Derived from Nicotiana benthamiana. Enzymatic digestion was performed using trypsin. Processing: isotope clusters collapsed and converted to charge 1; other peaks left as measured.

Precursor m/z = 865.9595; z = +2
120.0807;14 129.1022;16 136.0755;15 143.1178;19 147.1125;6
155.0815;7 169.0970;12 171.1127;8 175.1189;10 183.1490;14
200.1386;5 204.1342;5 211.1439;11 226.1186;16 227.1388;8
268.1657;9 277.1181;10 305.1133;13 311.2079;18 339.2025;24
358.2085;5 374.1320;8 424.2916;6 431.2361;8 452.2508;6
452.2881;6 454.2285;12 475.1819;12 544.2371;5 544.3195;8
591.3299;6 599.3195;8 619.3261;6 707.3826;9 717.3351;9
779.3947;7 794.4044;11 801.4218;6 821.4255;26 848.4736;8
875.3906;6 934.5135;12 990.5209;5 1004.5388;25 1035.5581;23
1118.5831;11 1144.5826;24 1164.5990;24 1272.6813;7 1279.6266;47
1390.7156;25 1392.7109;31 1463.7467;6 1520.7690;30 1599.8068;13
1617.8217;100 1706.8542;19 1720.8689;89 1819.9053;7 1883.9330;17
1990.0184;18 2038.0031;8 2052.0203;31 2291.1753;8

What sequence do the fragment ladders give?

Precursor record: m/z 865.9595 | charge 2+ | neutral mass 1729.904 Da.

y ladder as read from the C-terminus, with water plus a proton (19.018) as the base:
y1 175.1189: +156.1011 = R
y3 431.2361: +256.1172 = possibly Q + Q
y4 544.3195: +113.0834 = L/I
y5 707.3826: +163.0631 = Y
y6 821.4255: +114.0429 = N
y7 934.5135: +113.0880 = L/I
y8 1035.5581: +101.0446 = T
y9 1164.5990: +129.0409 = E
y10 1279.6266: +115.0276 = D
y11 1392.7109: +113.0843 = L/I
y12 1463.7467: +71.0358 = A
y13 1520.7690: +57.0223 = G
y14 1617.8217: +97.0527 = P
Mass difference, last y ion to MH+: 113.09 = L/I

Reading the b ions from the N-terminus, with a proton (1.007) as the start:
b2 211.1439: +210.1366 = maybe L/I + P; order not shown
b3 268.1657: +57.0218 = G
b4 339.2025: +71.0368 = A
b5 452.2881: +113.0856 = L/I

So far the sequence reads LPGALDETLNYL{256.1172}R, with masses in place of the unread parts. Leu and Ile weigh the same, so both are written L.

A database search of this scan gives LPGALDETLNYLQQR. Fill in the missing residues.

- QQ: calculated 256.117, observed 256.1172
The whole peptide comes to 1729.900 Da, against 1729.904 measured.

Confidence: confident
Peak identities:
m/z 136.0755: immonium Y
m/z 155.0815: int. PG
m/z 175.1189: y1
m/z 183.1490: a2
m/z 211.1439: b2
m/z 226.1186: int. PGA
m/z 268.1657: b3
m/z 311.2079: a4
m/z 339.2025: b4
m/z 424.2916: a5
m/z 431.2361: y3
m/z 452.2881: b5
m/z 454.2285: int. PGALD
m/z 544.3195: y4
m/z 707.3826: y5
m/z 779.3947: b8-H2O
m/z 821.4255: y6
m/z 934.5135: y7
m/z 1035.5581: y8
m/z 1164.5990: y9
m/z 1279.6266: y10
m/z 1392.7109: y11
m/z 1463.7467: y12
m/z 1520.7690: y13
m/z 1599.8068: y14-H2O
m/z 1617.8217: y14